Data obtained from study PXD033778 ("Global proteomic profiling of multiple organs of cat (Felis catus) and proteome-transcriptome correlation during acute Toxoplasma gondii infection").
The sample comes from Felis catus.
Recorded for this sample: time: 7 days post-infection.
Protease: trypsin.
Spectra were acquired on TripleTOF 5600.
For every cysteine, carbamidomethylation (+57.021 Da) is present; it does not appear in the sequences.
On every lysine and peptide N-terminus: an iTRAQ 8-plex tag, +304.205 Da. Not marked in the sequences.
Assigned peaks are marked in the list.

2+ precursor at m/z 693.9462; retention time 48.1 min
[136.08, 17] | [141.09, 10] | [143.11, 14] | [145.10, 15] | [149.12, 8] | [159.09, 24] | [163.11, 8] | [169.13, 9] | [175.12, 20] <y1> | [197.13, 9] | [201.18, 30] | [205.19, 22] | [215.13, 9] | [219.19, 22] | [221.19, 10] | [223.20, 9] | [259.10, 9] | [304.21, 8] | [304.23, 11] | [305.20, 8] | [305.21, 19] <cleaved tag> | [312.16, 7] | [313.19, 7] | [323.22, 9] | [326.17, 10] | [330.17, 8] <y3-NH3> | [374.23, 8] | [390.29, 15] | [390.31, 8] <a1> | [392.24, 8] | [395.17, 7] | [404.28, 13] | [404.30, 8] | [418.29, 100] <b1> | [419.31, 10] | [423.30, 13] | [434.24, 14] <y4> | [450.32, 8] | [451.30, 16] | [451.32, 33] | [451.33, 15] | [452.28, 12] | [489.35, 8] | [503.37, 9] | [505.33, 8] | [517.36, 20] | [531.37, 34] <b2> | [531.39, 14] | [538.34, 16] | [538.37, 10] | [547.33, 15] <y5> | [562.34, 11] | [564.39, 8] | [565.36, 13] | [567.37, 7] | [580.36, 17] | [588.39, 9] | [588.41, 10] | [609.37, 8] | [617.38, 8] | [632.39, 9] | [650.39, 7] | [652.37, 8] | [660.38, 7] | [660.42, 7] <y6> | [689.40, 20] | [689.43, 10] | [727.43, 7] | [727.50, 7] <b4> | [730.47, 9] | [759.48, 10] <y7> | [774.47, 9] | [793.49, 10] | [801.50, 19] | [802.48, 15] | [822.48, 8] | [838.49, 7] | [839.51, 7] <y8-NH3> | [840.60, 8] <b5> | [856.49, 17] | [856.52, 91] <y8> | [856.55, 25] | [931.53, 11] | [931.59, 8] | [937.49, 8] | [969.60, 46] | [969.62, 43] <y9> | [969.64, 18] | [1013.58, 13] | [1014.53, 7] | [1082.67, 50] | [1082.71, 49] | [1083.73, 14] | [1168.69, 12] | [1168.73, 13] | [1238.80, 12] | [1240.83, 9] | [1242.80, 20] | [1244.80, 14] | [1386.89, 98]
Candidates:
1. LLPVLLSTAR (confident)
Formula: C57[13C]7H115N16[15N]O16
Monoisotopic mass: 1385.8913 Da
Precursor mass error: -9.7 ppm
Backbone bonds with an ion: 7 of 9
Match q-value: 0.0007
Taxon: Felis catus
Residues whose order the peaks leave open: S7-A9